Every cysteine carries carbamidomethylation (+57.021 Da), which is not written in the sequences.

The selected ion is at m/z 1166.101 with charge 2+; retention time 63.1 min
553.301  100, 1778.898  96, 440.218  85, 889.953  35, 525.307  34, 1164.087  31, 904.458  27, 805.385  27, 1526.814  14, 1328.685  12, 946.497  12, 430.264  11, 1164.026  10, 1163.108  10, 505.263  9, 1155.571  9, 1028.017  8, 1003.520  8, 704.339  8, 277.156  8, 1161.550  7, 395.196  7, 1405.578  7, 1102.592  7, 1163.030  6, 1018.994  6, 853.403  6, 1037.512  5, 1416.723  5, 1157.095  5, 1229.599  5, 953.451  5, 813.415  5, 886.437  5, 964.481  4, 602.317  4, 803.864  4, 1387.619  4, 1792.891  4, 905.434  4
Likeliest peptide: YLYIPYTDTVVVVTCNPVSK, 0.99
PTMs: only the fixed ones | Elemental formula: C108H167N23O32S | Bonds covered: 10 of 19 | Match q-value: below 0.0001 | Taxon: Arabidopsis thaliana
Annotated peaks: y4 430.264, y6 704.339, y7 805.385, y8 904.458, y9 1003.520, y10 1102.592, y16 1778.898, y16++ 889.953, y17++ 946.497, y18++ 1028.017, b2 277.156, b3 440.218, b4 553.301, b6 813.415, b10 1229.599, b11 1328.685, b13 1526.814, y8-H2O 886.437, a4 525.307, precursor-H2O++ 1157.095

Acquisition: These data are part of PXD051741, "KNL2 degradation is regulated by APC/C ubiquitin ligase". The sample under study is from Arabidopsis thaliana. Recorded for this sample: extract: IgG bead affinity purification, in-gel tryptic digest. The proteins had been digested by trypsin. Analysis was carried out on maXis.